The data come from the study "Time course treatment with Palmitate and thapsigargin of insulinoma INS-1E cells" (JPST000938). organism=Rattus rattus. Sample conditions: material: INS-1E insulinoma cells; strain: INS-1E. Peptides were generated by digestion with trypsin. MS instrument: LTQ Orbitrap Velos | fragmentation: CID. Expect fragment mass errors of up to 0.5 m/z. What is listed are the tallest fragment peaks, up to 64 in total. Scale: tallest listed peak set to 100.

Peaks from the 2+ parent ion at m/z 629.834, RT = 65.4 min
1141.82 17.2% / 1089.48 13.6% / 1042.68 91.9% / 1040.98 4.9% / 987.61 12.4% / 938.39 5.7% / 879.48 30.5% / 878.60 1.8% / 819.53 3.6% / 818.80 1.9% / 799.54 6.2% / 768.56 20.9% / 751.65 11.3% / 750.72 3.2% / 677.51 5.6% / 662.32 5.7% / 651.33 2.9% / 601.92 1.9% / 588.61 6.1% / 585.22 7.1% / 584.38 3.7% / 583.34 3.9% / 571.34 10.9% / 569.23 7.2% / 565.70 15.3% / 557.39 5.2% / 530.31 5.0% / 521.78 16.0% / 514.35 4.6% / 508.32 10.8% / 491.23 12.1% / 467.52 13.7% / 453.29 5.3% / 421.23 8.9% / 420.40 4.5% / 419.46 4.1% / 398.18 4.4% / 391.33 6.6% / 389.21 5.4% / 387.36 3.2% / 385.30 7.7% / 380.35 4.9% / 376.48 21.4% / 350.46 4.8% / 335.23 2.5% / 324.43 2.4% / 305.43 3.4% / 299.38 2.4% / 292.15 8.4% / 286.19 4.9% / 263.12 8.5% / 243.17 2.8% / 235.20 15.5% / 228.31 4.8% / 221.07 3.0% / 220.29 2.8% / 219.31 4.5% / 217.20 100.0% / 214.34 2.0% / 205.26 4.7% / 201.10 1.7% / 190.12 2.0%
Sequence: (+304.21)-ADPYQYVV
Confidence: firm, 99%
Alternative assignments: none
Share of listed intensity explained: 53% | Protein: Palmitoyltransferase ZDHHC3 (Zdhhc3, Q2TGK3) | Observed mass: 1257.653 Da | Order not shown by the fragments: none
Peak labels: 217.20 (y2) | 376.48 (b1) | 380.35 (y3) | 491.23 (b2) | 508.32 (y4) | 588.61 (b3) | 751.65 (b4) | 768.56 (y6) | 879.48 (b5) | 1042.68 (b6) | 1141.82 (b7)